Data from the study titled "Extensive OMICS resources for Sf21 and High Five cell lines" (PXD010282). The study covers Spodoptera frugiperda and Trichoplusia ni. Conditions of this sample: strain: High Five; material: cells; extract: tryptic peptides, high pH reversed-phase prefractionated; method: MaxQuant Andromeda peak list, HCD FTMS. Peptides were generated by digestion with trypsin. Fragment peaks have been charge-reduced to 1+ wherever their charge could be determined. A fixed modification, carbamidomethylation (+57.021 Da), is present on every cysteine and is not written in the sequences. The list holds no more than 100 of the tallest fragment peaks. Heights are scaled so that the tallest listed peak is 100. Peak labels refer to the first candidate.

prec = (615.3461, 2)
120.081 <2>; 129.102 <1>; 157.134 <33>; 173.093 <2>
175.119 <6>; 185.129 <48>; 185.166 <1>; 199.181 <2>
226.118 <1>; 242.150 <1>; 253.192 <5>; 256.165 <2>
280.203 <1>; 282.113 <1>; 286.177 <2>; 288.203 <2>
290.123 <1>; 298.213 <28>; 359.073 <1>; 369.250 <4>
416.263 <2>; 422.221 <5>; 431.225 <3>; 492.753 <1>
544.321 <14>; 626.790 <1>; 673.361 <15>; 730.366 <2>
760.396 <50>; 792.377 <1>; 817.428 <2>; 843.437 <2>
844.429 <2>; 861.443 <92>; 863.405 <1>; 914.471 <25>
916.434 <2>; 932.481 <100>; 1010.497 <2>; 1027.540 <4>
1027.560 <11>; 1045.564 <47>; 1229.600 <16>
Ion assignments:
  932.48 y8
  861.44 y7
  760.40 y6
  185.13 b2
  1045.56 y9
  157.13 a2
  298.21 b3
  914.47 y8-H2O
  673.36 y5
  544.32 y4
  1027.56 y9-H2O
  175.12 y1
  422.22 y7-H2O²⁺
  369.25 b4
  431.23 y7²⁺
  286.18 int LAT
  173.09 int AT
  416.26 y3
  288.20 y2
  843.44 y7-H2O
  242.15 int QL
  280.20 b3-H2O
Suggested sequence: ALLATSEQQLR (99%)
PTMs: none | Chemical formula: C52H92N16O18 | Calculated monoisotopic mass: 1228.6776 Da | Explained intensity: 91%